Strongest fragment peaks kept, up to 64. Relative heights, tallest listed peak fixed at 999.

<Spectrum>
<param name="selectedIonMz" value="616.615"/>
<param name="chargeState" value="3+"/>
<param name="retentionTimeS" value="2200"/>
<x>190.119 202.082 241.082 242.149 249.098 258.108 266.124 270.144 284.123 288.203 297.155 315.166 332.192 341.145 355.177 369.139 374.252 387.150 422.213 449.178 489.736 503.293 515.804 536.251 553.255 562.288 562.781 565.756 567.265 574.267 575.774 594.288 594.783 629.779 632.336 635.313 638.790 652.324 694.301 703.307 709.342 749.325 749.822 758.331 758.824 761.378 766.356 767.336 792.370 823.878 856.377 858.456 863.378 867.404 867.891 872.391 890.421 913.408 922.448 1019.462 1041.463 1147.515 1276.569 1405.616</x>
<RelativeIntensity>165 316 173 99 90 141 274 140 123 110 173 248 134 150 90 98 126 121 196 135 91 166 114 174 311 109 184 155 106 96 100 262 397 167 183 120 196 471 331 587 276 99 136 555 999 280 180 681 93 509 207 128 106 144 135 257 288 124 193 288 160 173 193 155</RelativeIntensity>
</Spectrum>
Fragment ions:
y3	374.252
y4	503.293
y5	632.336
y6	761.378
y7	890.421
y8	1019.462
y9	1147.515
y9 2+	574.267
y10	1276.569
y10 2+	638.790
y11	1405.616
y11 2+	703.307
y12 2+	767.336
y13 2+	823.878
b2	202.082
b3	315.166
y9-NH3 2+	565.756
y10-H2O 2+	629.779
y11-H2O 2+	694.301
y12-H2O 2+	758.331
y12-NH3 2+	758.824
b3-H2O	297.155
LQ internal	242.149
QE internal	258.108
QEQ(+0.98)-H2O internal	369.139
QEQ(+0.98) internal	387.150
Candidate sequences:
#1 NSLQEQ(+0.98)QEEEEEARK: very strong
Monoisotopic mass: 1846.8181 Da
Share of listed intensity explained: 53%
Species: Homo sapiens

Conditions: The analysed material came from Homo sapiens. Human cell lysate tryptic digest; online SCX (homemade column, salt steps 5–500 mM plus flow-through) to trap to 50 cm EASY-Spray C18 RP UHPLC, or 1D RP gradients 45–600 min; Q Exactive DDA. Experimental condition: run type: fraction series; material: cell lysate tryptic digest; method: 2D SCX-RP UHPLC-MS/MS, long gradients; fraction: SCX 50 mM salt step. Cleaved with trypsin. How were the ions fragmented? By HCD.